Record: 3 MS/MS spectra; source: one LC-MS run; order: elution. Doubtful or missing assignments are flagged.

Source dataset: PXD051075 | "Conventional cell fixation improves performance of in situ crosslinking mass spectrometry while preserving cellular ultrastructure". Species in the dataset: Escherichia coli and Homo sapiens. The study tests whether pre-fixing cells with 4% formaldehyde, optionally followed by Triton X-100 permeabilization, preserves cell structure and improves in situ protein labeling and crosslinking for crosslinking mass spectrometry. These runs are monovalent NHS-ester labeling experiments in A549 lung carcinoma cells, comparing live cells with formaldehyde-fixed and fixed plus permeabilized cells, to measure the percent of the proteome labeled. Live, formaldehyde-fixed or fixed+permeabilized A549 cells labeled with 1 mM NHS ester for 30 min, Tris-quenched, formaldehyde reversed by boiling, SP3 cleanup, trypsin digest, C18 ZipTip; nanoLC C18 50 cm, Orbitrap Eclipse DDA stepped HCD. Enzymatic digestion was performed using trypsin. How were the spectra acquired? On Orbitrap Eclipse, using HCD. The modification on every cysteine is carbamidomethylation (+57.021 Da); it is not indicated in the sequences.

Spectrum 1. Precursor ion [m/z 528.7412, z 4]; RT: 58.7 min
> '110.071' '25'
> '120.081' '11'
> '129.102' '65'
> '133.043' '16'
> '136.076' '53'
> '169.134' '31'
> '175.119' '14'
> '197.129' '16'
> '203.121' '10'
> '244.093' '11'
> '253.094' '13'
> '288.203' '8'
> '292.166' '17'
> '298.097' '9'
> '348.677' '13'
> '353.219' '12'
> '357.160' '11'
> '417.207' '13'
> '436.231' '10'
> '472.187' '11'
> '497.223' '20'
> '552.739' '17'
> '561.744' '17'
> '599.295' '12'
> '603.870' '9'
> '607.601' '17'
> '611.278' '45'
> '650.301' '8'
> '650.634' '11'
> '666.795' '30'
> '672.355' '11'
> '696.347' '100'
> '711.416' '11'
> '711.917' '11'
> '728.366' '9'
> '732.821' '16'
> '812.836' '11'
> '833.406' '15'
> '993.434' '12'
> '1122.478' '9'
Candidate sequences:
1. YKPVCN[+0.9840]QVECHPYFNR, 90%
2. YKPVCNQ[+0.9840]VECHPYFNR, 10%
Formula: C93H134N26O27S2; Theoretical neutral mass: 2110.9353 Da; Intensity explained: 79%; Backbone bonds with an ion: 12 of 15
Peak labels (first sequence):
175.119,y(1)
436.231,y(3)
599.295,y(4)
696.347,y(5)
348.677,y(5)²⁺
833.406,y(6)
417.207,y(6)²⁺
993.434,y(7)
497.223,y(7)²⁺
1122.478,y(8)
561.744,y(8)²⁺
611.278,y(9)²⁺
732.821,y(11)²⁺
812.836,y(12)²⁺
607.601,y(14)³⁺
650.301,y(15)³⁺
292.166,b(2)
552.739,y(8)-H2O²⁺
666.795,y(10)-NH3²⁺
169.134,internal-PV-CO
197.129,internal-PV
244.093,internal-N[+0.9840]Q
298.097,internal-CH
357.160,internal-PVC
472.187,internal-PVCN[+0.9840]
110.071,immonium H
120.081,immonium F
133.043,immonium C(cam)
136.076,immonium Y
650.634,y(15)³⁺ isotope

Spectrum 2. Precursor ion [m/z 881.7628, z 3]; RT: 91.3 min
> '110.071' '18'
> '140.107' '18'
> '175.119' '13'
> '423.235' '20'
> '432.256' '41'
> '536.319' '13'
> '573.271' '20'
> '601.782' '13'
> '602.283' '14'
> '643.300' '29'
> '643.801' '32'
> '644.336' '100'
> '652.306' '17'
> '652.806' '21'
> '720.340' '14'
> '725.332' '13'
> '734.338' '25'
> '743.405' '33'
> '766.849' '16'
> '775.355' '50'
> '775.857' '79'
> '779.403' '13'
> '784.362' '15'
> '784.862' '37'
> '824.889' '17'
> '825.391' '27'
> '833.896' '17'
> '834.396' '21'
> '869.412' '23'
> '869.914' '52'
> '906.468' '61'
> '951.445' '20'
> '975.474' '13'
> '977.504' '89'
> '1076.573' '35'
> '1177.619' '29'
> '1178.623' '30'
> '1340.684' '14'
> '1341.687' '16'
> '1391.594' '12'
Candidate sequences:
1. [+56.0262]-KTHIQDNHDGTYTVAYVPDVTGR, 55%
2. K[+56.0262]THIQDNHDGTYTVAYVPDVTGR, 35%
Peak labels (first sequence):
175.119,y(1)
432.256,y(4)
644.336,y(6)
743.405,y(7)
906.468,y(8)
977.504,y(9)
1076.573,y(10)
1177.619,y(11)
1340.684,y(12)
423.235,b(3)
536.319,b(4)
779.403,b(6)
573.271,b(9)²⁺
601.782,b(10)²⁺
652.306,b(11)²⁺
784.362,b(13)²⁺
833.896,b(14)²⁺
869.412,b(15)²⁺
643.300,b(11)-H2O²⁺
775.355,b(13)-H2O²⁺
824.889,b(14)-H2O²⁺
110.071,immonium H
602.283,b(10)²⁺ isotope
643.801,b(11)-H2O²⁺ isotope
652.806,b(11)²⁺ isotope
775.857,b(13)-H2O²⁺ isotope
825.391,b(14)-H2O²⁺ isotope
834.396,b(14)²⁺ isotope
1178.623,y(11) isotope
1341.687,y(12) isotope

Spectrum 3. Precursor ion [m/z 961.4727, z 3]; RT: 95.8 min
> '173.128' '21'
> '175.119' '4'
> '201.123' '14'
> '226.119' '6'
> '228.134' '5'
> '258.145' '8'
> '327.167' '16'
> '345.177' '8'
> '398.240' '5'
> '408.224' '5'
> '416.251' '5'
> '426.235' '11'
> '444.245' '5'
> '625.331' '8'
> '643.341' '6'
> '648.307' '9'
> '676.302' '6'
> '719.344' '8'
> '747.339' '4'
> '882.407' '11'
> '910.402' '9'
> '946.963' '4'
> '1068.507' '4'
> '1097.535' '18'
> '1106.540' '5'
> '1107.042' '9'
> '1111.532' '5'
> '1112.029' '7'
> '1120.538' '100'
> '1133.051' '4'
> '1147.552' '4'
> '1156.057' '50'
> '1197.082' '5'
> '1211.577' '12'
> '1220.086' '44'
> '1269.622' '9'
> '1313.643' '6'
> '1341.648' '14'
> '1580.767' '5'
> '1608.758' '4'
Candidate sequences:
1. SLGSVQAPSYGARPVS[+27.9949]SAASVYAGAGGSGSR, 15%
2. SLGSVQAPSYGARPVSS[+27.9949]AASVYAGAGGSGSR, 15%
Peak labels (first sequence):
175.119,y(1)
648.307,y(8)
719.344,y(9)
882.407,y(10)
1068.507,y(12)
1608.758,y(18)
946.963,y(21)²⁺
1120.538,y(24)²⁺
1156.057,y(25)²⁺
1220.086,y(26)²⁺
1269.622,y(27)²⁺
1341.648,y(29)²⁺
201.123,b(2)
258.145,b(3)
345.177,b(4)
444.245,b(5)
643.341,b(7)
1111.532,y(24)-H2O²⁺
1112.029,y(24)-NH3²⁺
1147.552,y(25)-NH3²⁺
1211.577,y(26)-NH3²⁺
327.167,b(4)-H2O
426.235,b(5)-H2O
625.331,b(7)-H2O
173.128,a(2)
416.251,a(5)
228.134,internal-VQ